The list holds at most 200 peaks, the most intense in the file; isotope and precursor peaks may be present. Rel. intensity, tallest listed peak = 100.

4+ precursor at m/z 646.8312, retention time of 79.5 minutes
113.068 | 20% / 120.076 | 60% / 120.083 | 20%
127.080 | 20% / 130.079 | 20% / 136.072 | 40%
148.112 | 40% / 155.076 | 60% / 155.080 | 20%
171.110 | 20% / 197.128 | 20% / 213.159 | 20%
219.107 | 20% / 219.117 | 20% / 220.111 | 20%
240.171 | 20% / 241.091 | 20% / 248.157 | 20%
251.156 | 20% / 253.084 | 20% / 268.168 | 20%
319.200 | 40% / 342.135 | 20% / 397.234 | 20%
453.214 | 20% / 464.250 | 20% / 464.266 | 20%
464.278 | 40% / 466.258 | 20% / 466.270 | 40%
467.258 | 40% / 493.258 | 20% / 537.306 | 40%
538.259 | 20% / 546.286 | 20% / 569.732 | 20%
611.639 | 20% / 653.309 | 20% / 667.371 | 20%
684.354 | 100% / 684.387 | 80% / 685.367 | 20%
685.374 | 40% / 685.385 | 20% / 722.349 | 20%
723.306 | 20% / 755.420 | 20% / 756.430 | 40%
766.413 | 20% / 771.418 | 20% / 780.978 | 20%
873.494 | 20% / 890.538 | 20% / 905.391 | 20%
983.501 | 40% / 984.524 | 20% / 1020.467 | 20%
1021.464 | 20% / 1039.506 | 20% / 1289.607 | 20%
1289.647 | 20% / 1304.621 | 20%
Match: GPIQNLDDHLSNPTVNNAFAFATK, 0.90
Formula: C114H174N32O37
Monoisotopic mass: 2583.2718 Da
Precursor mass error: +9.2 ppm
Bonds covered: 8 of 23
Order taken from the database: G1-P2, Q4-N12, P13-V15, A18-F19, A22-K24
Peak identities: 120.08 imm. F, 155.08 b2, 240.17 a3, 268.17 b3, 319.20 y3, 466.27 y4, 537.31 y5, 755.42 y7, 983.50 y9, 1304.62 b12

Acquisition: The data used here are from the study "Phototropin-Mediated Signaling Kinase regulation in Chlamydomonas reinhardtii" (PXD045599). The specimen is from Chlamydomonas reinhardtii. The peptides come from proteins digested with trypsin. MS instrument: TripleTOF 5600.